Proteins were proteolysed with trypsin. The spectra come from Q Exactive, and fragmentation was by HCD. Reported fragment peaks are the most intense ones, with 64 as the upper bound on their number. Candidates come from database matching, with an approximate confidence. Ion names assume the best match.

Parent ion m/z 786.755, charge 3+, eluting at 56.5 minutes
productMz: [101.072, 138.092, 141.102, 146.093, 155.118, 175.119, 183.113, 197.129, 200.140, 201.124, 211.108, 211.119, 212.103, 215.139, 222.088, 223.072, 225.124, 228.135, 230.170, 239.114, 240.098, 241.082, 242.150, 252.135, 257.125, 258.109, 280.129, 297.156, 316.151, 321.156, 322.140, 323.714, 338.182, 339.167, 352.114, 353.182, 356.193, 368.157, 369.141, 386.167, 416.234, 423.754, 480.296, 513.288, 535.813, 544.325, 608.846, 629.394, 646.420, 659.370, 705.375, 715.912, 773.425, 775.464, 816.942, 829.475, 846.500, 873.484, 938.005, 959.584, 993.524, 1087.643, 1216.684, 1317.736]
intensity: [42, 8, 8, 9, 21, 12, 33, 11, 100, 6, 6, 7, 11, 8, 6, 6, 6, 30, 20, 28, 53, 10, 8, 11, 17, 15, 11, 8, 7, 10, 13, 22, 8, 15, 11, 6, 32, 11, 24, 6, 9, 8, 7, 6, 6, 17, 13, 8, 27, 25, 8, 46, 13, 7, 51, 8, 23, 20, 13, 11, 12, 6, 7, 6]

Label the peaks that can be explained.
175.119,y1 +R
646.420,y4 +GGK(tmt)
323.714,y4++
775.464,y5 +E
846.500,y6 +A
423.754,y6++
959.584,y7 +I
480.296,y7++
1087.643,y8 +Q
544.325,y8++
1216.684,y9 +E
608.846,y9++
1317.736,y10 +T
659.370,y10++
715.912,y11++ +L
773.425,y12++ +D
816.942,y13++ +S
873.484,y14++ +I
938.005,y15++ +E
228.135,b2 +NL
356.193,b3 +Q
629.394,y4-NH3
829.475,y6-NH3
535.813,y8-NH3++
993.524,y16-NH3++
211.108,b2-NH3
338.182,b3-H2O
339.167,b3-NH3
200.140,a2
183.113,int(IS-H2O)
197.129,int(LT-H2O)
201.124,int(IS)
215.139,int(LT)
240.098,int(QE-H2O)
242.150,int(LQ)
257.125,int(QQ)
258.109,int(QE)
316.151,int(ISD)
368.157,int(QQE-H2O)
386.167,int(QQE)
101.072,immonium Q
230.170,whole tag

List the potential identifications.
NLQQEISDLTEQIAEGGK(tmt)R - near certain

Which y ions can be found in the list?
y1, y4, y5, y6, y7, y8, y9, y10, y11, y12, y13, y14 and y15.

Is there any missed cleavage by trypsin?
1 (after K18).

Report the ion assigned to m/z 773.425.
m/z 773.425: y12++, the last 12 residues (DLTEQIAEGGKR), charge 2+.